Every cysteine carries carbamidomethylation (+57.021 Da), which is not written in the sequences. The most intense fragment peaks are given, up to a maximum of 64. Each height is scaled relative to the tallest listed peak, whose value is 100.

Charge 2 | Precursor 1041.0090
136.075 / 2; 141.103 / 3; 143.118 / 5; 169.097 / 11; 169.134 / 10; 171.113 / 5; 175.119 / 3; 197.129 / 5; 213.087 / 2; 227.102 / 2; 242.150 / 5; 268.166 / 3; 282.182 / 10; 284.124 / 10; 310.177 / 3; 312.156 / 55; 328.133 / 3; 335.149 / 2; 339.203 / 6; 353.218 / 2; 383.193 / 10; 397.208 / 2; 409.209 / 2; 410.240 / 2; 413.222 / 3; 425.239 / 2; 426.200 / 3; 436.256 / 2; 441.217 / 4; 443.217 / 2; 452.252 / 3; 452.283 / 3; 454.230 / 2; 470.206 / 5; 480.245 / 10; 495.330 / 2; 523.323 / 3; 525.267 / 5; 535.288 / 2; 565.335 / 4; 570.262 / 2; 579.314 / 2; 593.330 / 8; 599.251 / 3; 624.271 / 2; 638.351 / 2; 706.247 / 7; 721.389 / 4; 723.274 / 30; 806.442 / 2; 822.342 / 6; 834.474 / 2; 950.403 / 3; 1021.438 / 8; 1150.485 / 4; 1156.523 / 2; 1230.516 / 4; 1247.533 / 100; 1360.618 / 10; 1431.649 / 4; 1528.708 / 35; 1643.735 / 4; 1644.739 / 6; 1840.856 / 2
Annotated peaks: AP-CO internal (141.103); a(2)+ (143.118); AP internal (169.097); PV-CO internal (169.134); b(2)+ (171.113); y(1)+ (175.119); PV internal (197.129); DP internal (213.087); PE internal (227.102); b(3)+ (242.150); APV internal (268.166); LAP internal (282.182); DPA internal (284.124); PVD internal (312.156); y(2)+ (335.149); b(4)+ (339.203); APVD internal (383.193); DPAL internal (397.208); PVDP internal (409.209); PEAQ internal (426.200); PVDPA internal (480.245); PEAQV internal (525.267); b(6)-H2O+ (535.288); PALPEA internal (579.314); PVDPAL internal (593.330); y(10)++ (624.271); y(5)-NH3+ (706.247); b(8)+ (721.389); y(5)+ (723.274); y(6)+ (822.342); b(9)+ (834.474); y(7)+ (950.403); y(8)+ (1021.438); y(9)+ (1150.485); y(10)-NH3+ (1230.516); y(10)+ (1247.533); y(11)+ (1360.618); y(12)+ (1431.649); y(13)+ (1528.708); y(14)+ (1643.735); y(14)+ isotope (1644.739)
Best hit: GLAPVDPALPEAQVPCMCR
Confidence: confident
Chemical formula: C88H145N25O27S3
Theoretical neutral mass: 2079.9904 Da
Bonds covered: 15 of 18
Protein match: Laminin subunit alpha-5 (LAMA5, O15230)
Taxon: Homo sapiens
Observed mass: 2080.003 Da
Stretches of unproven order: G1-L2, P15-M17

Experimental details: Organism: Homo sapiens. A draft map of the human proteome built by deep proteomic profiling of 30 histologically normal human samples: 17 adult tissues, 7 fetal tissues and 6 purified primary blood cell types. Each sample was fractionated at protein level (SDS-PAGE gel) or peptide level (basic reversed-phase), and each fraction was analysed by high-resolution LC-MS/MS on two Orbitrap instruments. Fragmented using HCD.